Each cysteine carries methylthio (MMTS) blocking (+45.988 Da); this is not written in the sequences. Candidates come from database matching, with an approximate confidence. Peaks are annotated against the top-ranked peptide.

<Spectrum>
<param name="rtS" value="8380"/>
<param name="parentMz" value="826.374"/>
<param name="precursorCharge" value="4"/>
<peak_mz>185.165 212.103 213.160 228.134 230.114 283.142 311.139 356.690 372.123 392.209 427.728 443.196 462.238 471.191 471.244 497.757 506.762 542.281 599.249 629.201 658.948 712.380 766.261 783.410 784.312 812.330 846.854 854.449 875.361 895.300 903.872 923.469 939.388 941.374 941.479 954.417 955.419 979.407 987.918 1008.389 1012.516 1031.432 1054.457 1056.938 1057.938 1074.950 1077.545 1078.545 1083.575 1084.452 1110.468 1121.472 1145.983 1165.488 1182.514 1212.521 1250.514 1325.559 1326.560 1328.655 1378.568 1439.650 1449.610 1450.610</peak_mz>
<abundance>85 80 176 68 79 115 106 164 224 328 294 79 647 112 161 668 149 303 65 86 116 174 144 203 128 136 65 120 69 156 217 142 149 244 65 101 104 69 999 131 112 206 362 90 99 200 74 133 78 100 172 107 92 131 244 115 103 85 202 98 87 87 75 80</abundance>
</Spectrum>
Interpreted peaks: int(AAS-H2O) at 212.10; int(AAS) at 230.11; int(PAGG) at 283.14; b8++ at 356.69; b9++ at 392.21; b10++ at 427.73; b11-H2O++ at 462.24; b11++ at 471.24; b12-H2O++ at 497.76; b12++ at 506.76; b13++ at 542.28; y5 at 629.20; y19+++ at 658.95; b8 at 712.38; y6 at 766.26; b9 at 783.41; y15++ at 846.85; b10 at 854.45; y16++ at 875.36; y7 at 895.30; y17++ at 903.87; b11-H2O at 923.47; y18++ at 939.39; b11 at 941.48; y19-NH3++ at 979.41; y19++ at 987.92; y8 at 1008.39; b12 at 1012.52; y20++ at 1031.43; y21++ at 1074.95; y22++ at 1110.47; y9 at 1121.47; y23++ at 1145.98; y10 at 1250.51; b16 at 1328.66; y11 at 1378.57; y12 at 1449.61; y12 13C at 1450.61
Best hit: RPAASSAAAASAAASSPAGGGGEAQELLEHCGVCR, almost certain
Modified residues: only the fixed ones | Theoretical neutral mass: 3301.4696 Da | Bond coverage: 21 of 34 | Protein's organism: Mus musculus

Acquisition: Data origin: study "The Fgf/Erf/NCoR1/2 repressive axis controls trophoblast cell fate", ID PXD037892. Biological source: Mus musculus. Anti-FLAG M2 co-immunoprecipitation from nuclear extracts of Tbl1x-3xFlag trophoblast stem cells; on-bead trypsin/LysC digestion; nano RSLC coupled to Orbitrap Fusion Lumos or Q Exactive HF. Experimental condition: strain: TSGFP trophoblast stem cell line; material: trophoblast stem cells; genotype: Tbl1x-3xFlag overexpression; treatment: PD0325901; dose: 3 µM; extract: anti-FLAG co-immunoprecipitation of nuclear extract, on-bead digest; method: Orbitrap Fusion Lumos. The protease here was trypsin. Frag. method: HCD.